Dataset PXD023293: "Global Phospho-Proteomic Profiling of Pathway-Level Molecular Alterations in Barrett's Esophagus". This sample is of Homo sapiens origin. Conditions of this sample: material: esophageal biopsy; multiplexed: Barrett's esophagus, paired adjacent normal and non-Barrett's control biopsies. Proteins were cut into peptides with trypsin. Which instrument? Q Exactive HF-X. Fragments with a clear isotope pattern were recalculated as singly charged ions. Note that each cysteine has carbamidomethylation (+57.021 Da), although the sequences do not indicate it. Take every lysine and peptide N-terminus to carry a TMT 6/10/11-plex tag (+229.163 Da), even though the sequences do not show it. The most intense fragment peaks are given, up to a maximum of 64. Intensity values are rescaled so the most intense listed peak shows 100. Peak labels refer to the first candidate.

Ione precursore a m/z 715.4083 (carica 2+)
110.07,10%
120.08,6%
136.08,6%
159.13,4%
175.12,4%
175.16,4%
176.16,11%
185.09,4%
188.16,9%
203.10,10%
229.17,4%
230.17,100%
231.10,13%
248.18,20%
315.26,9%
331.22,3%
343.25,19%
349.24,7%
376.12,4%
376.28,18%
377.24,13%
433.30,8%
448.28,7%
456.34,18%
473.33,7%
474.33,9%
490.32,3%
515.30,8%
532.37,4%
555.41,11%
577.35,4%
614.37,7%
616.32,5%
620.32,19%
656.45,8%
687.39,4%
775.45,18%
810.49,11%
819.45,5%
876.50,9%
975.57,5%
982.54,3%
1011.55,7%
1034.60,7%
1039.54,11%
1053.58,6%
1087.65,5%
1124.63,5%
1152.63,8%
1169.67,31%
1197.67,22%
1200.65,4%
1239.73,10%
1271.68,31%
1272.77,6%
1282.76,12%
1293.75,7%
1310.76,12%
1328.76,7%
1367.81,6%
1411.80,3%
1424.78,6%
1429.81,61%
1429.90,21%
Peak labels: F immonium (120.08), Y immonium (136.08), whole tag (230.17), a1 (349.24), b1 (377.24), b2 (448.28), b4 (620.32), y5 (810.49), y7 (982.54), b6 (1034.60), y8 (1053.58), a7 (1169.67), b7 (1197.67), a8 (1282.76), b8 (1310.76), precursor (1429.81)
Top candidate: FAGDKGYLT
Probability correct: 0.99
Modifications: only the fixed ones
Formula: C61[13C]8H106N12[15N]2O18
Explained intensity: 44%
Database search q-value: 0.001
Measured neutral mass: 1428.802 Da
Peptide ends: one end was not made by the enzyme
Stretches of unproven order: G3-D4, K5-G6